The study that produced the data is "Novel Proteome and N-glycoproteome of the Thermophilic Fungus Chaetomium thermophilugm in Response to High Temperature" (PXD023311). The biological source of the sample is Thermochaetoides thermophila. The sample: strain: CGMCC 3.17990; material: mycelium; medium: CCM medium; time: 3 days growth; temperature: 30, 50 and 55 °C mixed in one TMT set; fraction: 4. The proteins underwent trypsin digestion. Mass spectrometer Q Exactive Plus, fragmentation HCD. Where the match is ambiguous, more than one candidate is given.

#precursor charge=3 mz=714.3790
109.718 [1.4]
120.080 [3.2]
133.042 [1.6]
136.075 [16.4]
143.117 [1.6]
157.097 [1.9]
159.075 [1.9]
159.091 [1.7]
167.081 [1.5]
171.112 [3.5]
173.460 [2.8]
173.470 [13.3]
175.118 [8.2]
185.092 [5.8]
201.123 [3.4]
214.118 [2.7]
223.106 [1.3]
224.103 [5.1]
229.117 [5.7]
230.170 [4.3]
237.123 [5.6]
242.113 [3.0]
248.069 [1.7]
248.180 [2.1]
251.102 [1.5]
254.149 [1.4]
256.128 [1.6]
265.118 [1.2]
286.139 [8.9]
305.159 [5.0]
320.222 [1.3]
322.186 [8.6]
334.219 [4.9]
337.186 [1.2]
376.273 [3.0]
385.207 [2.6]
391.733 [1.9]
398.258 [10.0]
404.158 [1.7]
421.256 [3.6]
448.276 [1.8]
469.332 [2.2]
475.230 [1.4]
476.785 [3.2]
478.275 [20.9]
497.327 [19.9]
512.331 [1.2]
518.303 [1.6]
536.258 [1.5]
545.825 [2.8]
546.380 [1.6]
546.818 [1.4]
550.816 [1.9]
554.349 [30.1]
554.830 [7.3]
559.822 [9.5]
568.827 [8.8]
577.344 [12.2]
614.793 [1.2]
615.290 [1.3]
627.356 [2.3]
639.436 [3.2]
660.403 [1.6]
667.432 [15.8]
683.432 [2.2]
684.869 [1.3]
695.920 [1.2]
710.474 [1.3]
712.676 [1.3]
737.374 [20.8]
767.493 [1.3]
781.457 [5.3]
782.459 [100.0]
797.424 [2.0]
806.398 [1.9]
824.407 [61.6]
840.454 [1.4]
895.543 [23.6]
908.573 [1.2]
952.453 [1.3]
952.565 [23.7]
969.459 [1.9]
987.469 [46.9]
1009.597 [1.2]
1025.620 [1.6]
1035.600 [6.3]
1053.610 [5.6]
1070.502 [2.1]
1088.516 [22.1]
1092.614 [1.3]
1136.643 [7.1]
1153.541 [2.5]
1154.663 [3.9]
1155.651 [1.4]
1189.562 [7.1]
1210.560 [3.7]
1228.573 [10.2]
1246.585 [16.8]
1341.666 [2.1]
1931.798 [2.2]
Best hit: (tmt)-PAVGIDLGTTYSC(cam)VGVFR - very strong, 99%
Modified residues: a TMT 6/10/11-plex tag on the N-terminus and carbamidomethylation on C13
Calculated mass: 2140.1190 Da
Backbone bonds with an ion: 16 of 17
Protein match: Heat shock protein 70-like protein (CTHT_0007430, G0RYP6)
Residues: 3-20
Observed mass: 2140.115 Da
Order taken from the database: P1-A2
Assigned peaks:
120.080	immonium F
133.042	immonium C(cam)
136.075	immonium Y
143.117	AV-CO internal
157.097	VG internal
159.075	GT internal
171.112	AV internal
175.118	y1
201.123	ID-CO internal
223.106	YS-CO internal
229.117	ID internal
230.170	tag ion
237.123	TY-CO internal
248.069	SC(cam) internal
251.102	YS internal
265.118	TY internal
286.139	GID internal
305.159	y2-NH3
322.186	y2
385.207	VGID internal
398.258	b2
404.158	SC(cam)VG internal
421.256	y3
469.332	a3
478.275	y4
497.327	b3
554.349	b4
577.344	y5
614.793	y11-H2O(2+)
615.290	y11-H2O(2+) M+1
639.436	a5
667.432	b5
737.374	y6
782.459	b6
806.398	y7-H2O
824.407	y7
895.543	b7
952.565	b8
969.459	y8-H2O
987.469	y8
1025.620	a9
1035.600	b9-H2O
1053.610	b9
1070.502	y9-H2O
1088.516	y9
1136.643	b10-H2O
1154.663	b10
1189.562	y10
1228.573	y11-H2O
1246.585	y11
1341.666	y12-H2O